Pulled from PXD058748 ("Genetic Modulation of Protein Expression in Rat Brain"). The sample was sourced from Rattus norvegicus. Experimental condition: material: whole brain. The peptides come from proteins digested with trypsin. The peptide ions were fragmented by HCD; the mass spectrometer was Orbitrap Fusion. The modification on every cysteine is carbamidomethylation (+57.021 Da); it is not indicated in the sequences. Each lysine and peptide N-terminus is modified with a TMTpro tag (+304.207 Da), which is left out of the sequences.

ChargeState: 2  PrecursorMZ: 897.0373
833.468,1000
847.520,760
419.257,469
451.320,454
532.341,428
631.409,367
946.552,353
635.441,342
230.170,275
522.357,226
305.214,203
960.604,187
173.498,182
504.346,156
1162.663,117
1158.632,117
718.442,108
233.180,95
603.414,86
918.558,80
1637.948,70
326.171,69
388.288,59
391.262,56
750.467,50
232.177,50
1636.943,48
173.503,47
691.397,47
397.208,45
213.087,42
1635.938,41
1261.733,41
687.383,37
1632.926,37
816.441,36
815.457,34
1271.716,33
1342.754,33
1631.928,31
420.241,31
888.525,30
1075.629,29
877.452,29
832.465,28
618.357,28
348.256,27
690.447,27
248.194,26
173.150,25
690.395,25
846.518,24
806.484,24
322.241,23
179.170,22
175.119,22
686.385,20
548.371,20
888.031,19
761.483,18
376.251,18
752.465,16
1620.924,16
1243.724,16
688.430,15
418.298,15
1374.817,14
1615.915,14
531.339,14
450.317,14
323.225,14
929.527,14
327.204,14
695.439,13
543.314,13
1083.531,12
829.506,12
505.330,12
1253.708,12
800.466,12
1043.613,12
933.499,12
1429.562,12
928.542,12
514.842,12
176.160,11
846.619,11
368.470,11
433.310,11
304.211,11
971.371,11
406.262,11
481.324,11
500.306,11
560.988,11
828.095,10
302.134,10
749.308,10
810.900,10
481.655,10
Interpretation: NLVSDIPDLAK (99%)
Chemical formula: C68[13C]14H139N15[15N]4O24
Monoisotopic mass: 1792.0591 Da
Bonds covered: 10 of 10
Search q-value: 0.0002
Measured neutral mass: 1792.060 Da
Residues the ladder does not order: none
Annotation: 833.47 -> b5, 847.52 -> y5, 419.26 -> b1, 451.32 -> y1, 532.34 -> b2, 631.41 -> b3, 946.55 -> b6, 635.44 -> y3, 522.36 -> y2, 305.21 -> tag ion, 960.60 -> y6, 504.35 -> a2, 1162.66 -> y8, 1158.63 -> b8, 718.44 -> b4, 603.41 -> a3, 918.56 -> a6, 326.17 -> int DIP, 391.26 -> a1, 750.47 -> y4, 397.21 -> int PDLA, 213.09 -> int PD, 1261.73 -> y9, 816.44 -> b5-NH3, 815.46 -> b5-H2O, 1271.72 -> b9, 1342.75 -> b10, 888.53 -> precursor-NH3^2, 1075.63 -> y7, 690.45 -> a4, 888.03 -> precursor-H2O^2, 1243.72 -> y9-H2O, 1374.82 -> y10, 929.53 -> b6-NH3, 829.51 -> y5-H2O, 505.33 -> y2-NH3, 1253.71 -> b9-H2O, 1043.61 -> b7, 928.54 -> b6-H2O, 433.31 -> y1-H2O, 302.13 -> int VSD